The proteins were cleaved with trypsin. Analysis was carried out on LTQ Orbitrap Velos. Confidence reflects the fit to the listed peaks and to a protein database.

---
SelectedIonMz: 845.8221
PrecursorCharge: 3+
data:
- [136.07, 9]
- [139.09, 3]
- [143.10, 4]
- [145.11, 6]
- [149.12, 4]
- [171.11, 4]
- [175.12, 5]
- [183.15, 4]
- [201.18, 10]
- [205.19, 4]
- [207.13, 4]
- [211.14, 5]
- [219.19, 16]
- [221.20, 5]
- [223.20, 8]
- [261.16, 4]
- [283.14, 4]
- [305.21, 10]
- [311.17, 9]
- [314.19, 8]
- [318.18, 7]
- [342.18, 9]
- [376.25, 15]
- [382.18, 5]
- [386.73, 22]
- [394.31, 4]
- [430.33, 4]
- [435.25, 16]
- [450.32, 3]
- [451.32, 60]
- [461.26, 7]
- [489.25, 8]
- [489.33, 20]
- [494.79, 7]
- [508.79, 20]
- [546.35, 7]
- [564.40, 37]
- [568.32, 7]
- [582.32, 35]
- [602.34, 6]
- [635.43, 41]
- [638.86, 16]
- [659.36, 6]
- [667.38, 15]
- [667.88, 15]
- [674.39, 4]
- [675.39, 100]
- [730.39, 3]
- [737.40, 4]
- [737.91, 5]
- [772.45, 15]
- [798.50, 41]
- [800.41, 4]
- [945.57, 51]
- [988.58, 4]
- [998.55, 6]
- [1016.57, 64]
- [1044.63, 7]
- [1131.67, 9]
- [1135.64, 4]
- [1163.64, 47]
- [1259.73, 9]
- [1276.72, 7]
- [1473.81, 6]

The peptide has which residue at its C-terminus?
K (lysine).

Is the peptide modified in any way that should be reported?
Yes, it carries an iTRAQ 8-plex tag on the N-terminus and an iTRAQ 8-plex tag on K18.

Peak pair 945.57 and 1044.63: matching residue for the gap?
Difference 99.06, in line with valine (V) (residue mass 99.07).

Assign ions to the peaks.
mz,ion
675.39,b4
1016.57,b7
451.32,y1
945.57,y5
1163.64,b8
798.50,y4
635.43,y3
564.40,y2
489.33,b2
772.45,b5
376.25,b1
1131.67,y7
1259.73,y9
136.07,immonium Y
342.18,internal-PPF
489.25,internal-PPFF
1276.72,b9
1044.63,y6
318.18,internal-FLG
546.35,b3
1473.81,b12-H2O
998.55,b7-H2O
382.18,internal-FYA
1135.64,a8
171.11,internal-IG
261.16,internal-FL

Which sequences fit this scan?
(+304.21)-AIGEPPFFLGASVFYAIK(+304.21) - confident, 99%

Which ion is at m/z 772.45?
It is b5 at m/z 772.45: the first 5 residues (AIGEP), charge 1+.

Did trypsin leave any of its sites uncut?
Zero missed sites.